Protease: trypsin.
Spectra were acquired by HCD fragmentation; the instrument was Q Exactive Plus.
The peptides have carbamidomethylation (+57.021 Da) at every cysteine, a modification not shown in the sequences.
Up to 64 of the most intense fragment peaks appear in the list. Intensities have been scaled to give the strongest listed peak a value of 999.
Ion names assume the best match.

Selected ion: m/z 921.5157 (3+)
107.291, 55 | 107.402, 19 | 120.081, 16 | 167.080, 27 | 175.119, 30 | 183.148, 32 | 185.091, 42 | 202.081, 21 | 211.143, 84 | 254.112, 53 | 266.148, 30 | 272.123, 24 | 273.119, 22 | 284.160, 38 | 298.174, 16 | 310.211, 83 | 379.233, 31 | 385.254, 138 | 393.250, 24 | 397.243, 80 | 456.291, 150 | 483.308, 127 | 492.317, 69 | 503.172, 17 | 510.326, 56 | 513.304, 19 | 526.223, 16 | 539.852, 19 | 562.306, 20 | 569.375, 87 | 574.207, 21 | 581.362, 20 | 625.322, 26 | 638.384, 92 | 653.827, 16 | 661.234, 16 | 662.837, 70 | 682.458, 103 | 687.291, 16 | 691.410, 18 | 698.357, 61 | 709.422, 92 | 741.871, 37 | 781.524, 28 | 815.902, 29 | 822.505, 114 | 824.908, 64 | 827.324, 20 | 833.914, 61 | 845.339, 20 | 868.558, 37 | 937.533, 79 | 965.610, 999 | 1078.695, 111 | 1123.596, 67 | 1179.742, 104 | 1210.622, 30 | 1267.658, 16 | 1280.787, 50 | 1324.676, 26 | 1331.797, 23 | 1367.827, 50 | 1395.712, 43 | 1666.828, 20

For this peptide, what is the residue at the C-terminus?
Arginine (R)

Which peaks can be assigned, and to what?
| m/z | ion |
|---|---|
| 175.119 | y1 +R |
| 385.254 | y3 +PI |
| 456.291 | y4 +A |
| 569.375 | y5 +L |
| 682.458 | y6 +L |
| 781.524 | y7 +V |
| 868.558 | y8 +S |
| 965.610 | y9 +P |
| 483.308 | y9^2 |
| 1078.695 | y10 +L |
| 539.852 | y10^2 |
| 1179.742 | y11 +T |
| 1280.787 | y12 +T |
| 1367.827 | y13 +S |
| 211.143 | b2 +PL |
| 310.211 | b3 +V |
| 397.243 | b4 +S |
| 510.326 | b5 +I |
| 638.384 | b6 +Q |
| 709.422 | b7 +A |
| 822.505 | b8 +L |
| 937.533 | b9 +D |
| 1123.596 | b11 +GE |
| 1210.622 | b12 +S |
| 1267.658 | b13 +G |
| 1324.676 | b14 +G |
| 1395.712 | b15 +A |
| 379.233 | b4-H2O |
| 492.317 | b5-H2O |
| 691.410 | b7-H2O |
| 1666.828 | b18-H2O |
| 183.148 | a2 |
| 167.080 | int PS-H2O |
| 185.091 | int PS |
| 202.081 | int SGG |
| 266.148 | int PSV-H2O |
| 273.119 | int SGGA |
| 284.160 | int PSV |
| 298.174 | int LPS |
| 581.362 | int PSVLLA |

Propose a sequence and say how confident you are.
PLVSIQALDGESGGASTTLPSVLLAPIR (confidence 99%)

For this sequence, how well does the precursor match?
Calculation gives m/z 921.5148, hence an error of +1.0 ppm.

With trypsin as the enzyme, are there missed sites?
Count: 0.

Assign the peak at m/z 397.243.
The ion b4 gives the peak at m/z 397.243; it corresponds to the first 4 residues (PLVS), charge 1+.